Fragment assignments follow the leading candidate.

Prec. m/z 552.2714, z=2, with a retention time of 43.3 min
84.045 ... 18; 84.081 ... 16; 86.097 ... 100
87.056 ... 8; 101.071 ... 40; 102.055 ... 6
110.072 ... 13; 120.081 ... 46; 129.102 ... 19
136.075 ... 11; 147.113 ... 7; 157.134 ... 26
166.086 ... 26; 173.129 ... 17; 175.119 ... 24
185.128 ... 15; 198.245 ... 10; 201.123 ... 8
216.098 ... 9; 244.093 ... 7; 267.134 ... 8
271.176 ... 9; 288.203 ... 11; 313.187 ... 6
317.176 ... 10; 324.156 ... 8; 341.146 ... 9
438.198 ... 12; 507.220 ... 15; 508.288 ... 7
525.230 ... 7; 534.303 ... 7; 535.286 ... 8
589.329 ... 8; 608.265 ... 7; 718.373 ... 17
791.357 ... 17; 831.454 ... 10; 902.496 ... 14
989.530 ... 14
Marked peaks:
m/z 166.086: y1 +F
m/z 267.134: y2 +T
m/z 791.357: y7
m/z 185.128: b2 +LA
m/z 313.187: b3 +Q
m/z 157.134: a2
m/z 324.156: int PPE
m/z 341.146: int PEN
m/z 438.198: int PPEN
m/z 525.230: int PPENS
m/z 84.045: immonium E-H2O
m/z 86.097: immonium L/I
m/z 87.056: immonium N
m/z 101.071: immonium Q
m/z 102.055: immonium E
m/z 120.081: immonium F
Rank 1: LAQPPENSTF, 90%
Modified residues: none | Formula: C49H74N12O17 | Mass error: -1.1 ppm | Intensity explained: 56% | Bonds covered: 4 of 9 | Protein match: Ubiquitin conjugating enzyme variant (Q2MK72) | Taxon: Schistosoma mansoni | Measured neutral mass: 1102.528 Da | Residues whose order the peaks leave open: L1-A2, P4-S8

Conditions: The origin of the sample is Schistosoma mansoni. The sample: material: esophageal fragment; time: adult, 45 days after mouse infection. Peptides were produced with trypsin as the protease.